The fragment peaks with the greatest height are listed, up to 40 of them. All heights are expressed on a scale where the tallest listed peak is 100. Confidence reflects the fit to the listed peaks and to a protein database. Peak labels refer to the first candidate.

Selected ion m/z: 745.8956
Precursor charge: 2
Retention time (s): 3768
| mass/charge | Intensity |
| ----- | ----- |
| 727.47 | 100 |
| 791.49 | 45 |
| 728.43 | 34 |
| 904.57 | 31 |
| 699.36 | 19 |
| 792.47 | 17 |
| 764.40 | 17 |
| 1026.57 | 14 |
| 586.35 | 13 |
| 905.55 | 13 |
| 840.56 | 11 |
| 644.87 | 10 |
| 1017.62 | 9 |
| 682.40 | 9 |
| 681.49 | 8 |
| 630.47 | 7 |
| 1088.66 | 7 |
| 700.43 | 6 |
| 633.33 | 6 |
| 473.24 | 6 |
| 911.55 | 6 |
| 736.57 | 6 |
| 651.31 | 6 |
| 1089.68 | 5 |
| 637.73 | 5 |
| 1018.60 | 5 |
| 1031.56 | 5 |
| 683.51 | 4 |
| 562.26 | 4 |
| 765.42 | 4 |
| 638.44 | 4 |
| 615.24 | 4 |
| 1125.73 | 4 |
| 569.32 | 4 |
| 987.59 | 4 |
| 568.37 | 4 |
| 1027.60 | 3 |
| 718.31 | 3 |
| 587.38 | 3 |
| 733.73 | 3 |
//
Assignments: 727.47: y_7 | 728.43: y_7 isotope | 764.40: b_7 | 1026.57: y_10 | 840.56: y_8 | 644.87: y_12++ | 630.47: y_6 | 633.33: b_6-H2O | 911.55: y_9 | 651.31: b_6 | 1031.56: b_10 | 562.26: b_5-H2O | 765.42: b_7 isotope | 1125.73: y_11 | 1027.60: y_10 isotope
Call: TTYVDALPGLIDGR (confidence 99%)
Modifications: none; Monoisotopic mass: 1489.7777 Da; Explained intensity: 49%; Bond coverage: 8 of 13; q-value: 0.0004; Measured neutral mass: 1489.777 Da; Residues the ladder does not order: G9-L10, I11-R14

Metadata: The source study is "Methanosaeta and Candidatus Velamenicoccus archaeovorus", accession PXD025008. Sample details: run type: fraction series; organism: Methanosaeta and Candidatus Velamenicoccus archaeovorus (enrichment culture); material: cells; medium: methanogenic medium with limonene as carbon source; fraction: gel slice 01. Proteolysis was carried out with trypsin. Instrument and fragmentation method: LTQ Orbitrap Velos, CID. MS2 resolution: low (0.5 m/z tolerance).